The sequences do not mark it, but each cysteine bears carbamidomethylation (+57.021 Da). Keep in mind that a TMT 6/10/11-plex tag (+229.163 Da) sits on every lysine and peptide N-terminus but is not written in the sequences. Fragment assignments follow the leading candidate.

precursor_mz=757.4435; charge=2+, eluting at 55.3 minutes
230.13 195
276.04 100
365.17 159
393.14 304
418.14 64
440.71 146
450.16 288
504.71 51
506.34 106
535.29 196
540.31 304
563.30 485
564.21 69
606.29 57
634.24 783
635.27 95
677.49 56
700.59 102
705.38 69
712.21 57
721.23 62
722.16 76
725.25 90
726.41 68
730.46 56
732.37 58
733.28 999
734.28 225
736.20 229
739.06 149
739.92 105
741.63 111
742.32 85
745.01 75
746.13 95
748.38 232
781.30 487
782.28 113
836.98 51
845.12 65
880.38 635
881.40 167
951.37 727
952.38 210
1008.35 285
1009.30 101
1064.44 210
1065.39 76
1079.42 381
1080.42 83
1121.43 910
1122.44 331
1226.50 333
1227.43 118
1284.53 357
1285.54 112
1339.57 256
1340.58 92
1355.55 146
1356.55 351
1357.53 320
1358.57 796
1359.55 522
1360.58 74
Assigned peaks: 506.34 [y4] | 781.30 [y6] | 880.38 [y7] | 440.71 [y7^2] | 951.37 [y8] | 1064.44 [y9] | 1121.43 [y10] | 393.14 [b1] | 450.16 [b2] | 563.30 [b3] | 733.28 [b5] | 1008.35 [b7] | 1079.42 [b8] | 1226.50 [b9] | 1339.57 [b10] | 418.14 [y3-17] | 365.17 [a1] | 535.29 [a3] | 606.29 [a4] | 705.38 [a5] | 634.24 [y5 or b4] | 748.38 [precursor-18^2] | 564.21 [b3 M+1] | 734.28 [b5 M+1] | 782.28 [y6 M+1] | 881.40 [y7 M+1] | 952.38 [y8 M+1] | 1009.30 [b7 M+1] | 1065.39 [y9 M+1] | 1080.42 [b8 M+1] | 1122.44 [y10 M+1] | 1227.43 [b9 M+1] | 1340.58 [b10 M+1]
Possible identities:
* YGLAVFQAFLR - confident, 99%
Elemental formula: C71[13C]4H113N16[15N]O16; Theoretical neutral mass: 1512.8656 Da; Bonds covered: 9 of 10; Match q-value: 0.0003; Source protein: Regulator of G-protein signaling 3 (RGS3, P49796); Protein's organism: Homo sapiens; Order not fixed by the main ion series: F6-Q7

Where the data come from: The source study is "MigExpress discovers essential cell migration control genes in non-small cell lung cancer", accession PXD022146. Source organism: Homo sapiens. Sample details: material: cultured cells (cell lysate); medium: RPMI with 10% FBS. Proteins were digested with trypsin. The fragmentation method was CID, and the measurements were made on Orbitrap Fusion Lumos. Fragment tolerance: 0.5 m/z.